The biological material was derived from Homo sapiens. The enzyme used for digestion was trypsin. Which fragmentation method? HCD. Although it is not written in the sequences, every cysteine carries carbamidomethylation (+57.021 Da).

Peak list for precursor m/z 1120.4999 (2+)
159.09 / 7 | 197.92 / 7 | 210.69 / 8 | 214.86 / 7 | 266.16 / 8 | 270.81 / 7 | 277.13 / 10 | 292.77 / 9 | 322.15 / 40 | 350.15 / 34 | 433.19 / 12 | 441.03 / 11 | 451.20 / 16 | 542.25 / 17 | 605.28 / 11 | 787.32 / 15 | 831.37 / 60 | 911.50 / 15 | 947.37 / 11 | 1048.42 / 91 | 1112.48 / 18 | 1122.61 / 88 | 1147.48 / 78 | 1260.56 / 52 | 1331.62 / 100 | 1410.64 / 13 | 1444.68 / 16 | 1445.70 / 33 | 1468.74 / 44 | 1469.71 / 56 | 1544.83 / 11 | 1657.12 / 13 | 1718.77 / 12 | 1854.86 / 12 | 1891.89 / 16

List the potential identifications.
WYTANCLALVTCMNEEHK (confident, 99%)

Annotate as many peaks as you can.
mz,ion
159.09,Imm-W
266.16,y2-H2O
322.15,a2
350.15,b2
433.19,b3-H2O
451.20,b3
542.25,y4
947.37,y7
1048.42,y8
1147.48,y9
1260.56,y10
1331.62,y11
1444.68,y12
1718.77,y14